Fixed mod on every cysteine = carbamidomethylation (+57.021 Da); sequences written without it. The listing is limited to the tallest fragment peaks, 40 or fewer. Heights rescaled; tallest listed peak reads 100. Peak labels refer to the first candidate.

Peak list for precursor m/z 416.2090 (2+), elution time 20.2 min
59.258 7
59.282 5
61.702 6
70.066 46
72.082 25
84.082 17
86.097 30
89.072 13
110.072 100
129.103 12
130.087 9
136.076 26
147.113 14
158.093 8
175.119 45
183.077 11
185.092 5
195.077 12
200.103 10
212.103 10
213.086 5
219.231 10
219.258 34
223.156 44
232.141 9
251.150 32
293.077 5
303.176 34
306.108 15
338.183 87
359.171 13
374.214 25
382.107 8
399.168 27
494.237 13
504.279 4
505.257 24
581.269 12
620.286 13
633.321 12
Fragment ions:
imm L/I	86.097
imm H	110.072
y1-NH3	158.093
y1	175.119
a2	223.156
y2	232.141
b2	251.150
b3	338.183
y4	494.237
y5	581.269
Candidates, best first:
  HLSDFGR (favoured, 80%)
Observed mass: 830.403 Da

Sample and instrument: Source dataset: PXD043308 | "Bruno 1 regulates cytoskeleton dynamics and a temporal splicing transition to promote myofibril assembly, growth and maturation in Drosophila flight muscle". This sample is of Drosophila melanogaster origin. Recorded for this sample: material: flight muscle. Enzyme used for proteolysis: trypsin. Note that the data were acquired on Q Exactive HF with HCD fragmentation.